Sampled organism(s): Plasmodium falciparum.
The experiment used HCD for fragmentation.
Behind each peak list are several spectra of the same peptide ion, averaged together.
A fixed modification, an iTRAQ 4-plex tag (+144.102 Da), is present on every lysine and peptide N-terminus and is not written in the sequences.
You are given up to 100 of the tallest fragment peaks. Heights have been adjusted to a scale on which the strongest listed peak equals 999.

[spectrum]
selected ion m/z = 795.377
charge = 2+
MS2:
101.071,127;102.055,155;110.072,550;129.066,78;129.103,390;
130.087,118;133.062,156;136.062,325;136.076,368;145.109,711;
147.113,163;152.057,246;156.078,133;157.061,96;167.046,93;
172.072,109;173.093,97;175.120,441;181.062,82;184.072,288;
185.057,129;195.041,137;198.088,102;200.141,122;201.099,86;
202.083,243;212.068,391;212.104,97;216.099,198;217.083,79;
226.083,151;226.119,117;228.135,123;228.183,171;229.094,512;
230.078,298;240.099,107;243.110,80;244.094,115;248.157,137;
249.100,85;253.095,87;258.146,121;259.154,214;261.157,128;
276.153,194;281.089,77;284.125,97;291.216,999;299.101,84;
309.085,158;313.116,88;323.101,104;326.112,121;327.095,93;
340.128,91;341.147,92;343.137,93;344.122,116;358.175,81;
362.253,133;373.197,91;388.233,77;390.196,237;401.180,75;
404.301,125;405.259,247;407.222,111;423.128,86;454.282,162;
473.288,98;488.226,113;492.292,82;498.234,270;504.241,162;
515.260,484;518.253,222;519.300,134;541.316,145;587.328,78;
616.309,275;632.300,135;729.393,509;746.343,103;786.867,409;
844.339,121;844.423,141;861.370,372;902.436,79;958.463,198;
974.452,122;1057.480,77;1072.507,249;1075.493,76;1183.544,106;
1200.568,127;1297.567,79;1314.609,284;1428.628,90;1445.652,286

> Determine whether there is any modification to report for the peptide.
No, none.

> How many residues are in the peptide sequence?
12 amino acid residues.

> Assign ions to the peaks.
y1 +R (175.120) | y4 +PNE (515.260) | y5 +T (616.309) | y6 +I (729.393) | y7 +D (844.423) | y8 +N (958.463) | y9 +N (1072.507) | y10 +Q (1200.568) | y11 +N (1314.609) | b1 +M (276.153) | b2 +N (390.196) | b3 +Q (518.253) | b4 +N (632.300) | b5 +N (746.343) | b6 +D (861.370) | b7 +I (974.452) | b8 +T (1075.493) | y3-NH3 (401.180) | y4-NH3 (498.234) | y10-NH3 (1183.544) | b6-NH3 (844.339) | a1 (248.157) | precursor-NH3++ (786.867) | int(PNE) (341.147) | int(NND) (344.122) | imm. Q (101.071) | imm. E (102.055) | tag ion (145.109)

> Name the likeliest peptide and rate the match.
MNQNNDITPNER
Match confidence: 99%

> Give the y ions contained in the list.
y1, y4, y5, y6, y7, y8, y9, y10 and y11.

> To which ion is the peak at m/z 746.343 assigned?
Peak at m/z 746.343, assigned b5: the first 5 residues (MNQNN), charge 1+.

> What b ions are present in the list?
b1, b2, b3, b4, b5, b6, b7 and b8.